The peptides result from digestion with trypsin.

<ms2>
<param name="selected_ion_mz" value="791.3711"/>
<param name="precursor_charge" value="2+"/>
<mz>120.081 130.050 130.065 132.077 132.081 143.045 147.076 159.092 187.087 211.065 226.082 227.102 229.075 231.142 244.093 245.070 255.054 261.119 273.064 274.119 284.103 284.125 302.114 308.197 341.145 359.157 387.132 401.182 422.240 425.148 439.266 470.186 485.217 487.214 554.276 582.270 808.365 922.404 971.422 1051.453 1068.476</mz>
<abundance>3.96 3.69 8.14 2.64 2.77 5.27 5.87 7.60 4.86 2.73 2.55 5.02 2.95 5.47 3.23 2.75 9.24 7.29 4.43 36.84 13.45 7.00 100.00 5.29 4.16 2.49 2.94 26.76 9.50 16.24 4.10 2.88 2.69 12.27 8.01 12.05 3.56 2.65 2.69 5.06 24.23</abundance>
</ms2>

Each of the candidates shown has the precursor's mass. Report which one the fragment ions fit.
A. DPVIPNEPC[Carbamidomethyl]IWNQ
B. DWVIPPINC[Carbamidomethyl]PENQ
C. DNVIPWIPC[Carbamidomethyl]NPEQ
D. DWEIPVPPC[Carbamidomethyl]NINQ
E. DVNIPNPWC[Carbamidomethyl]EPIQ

B - DWVIPPINC[Carbamidomethyl]PENQ. How many b and y ions does each candidate match? 2 for A, 7 for B, 2 for C, 3 for D and 1 for E.

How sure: 99%
Annotation: b(2) 302.114 | a(2) 274.119 | b(3) 401.182 | y(9) 1068.476 | b(2)-H2O 284.103 | y(4) 487.214 | internal-PPINC[Carbamidomethyl] 582.270 | internal-PPIN 422.240 | W immonium 159.092 | y(2) 261.119 | y(1) 147.076 | internal-IPP 308.197 | y(9)-NH3 1051.453 | internal-PE 227.102 | internal-PEN 341.145 | y(1)-NH3 130.050 | y(2)-NH3 244.093 | internal-C[Carbamidomethyl]PE 387.132 | y(4)-NH3 470.186 | internal-PINC[Carbamidomethyl] 485.217 | y(8) 971.422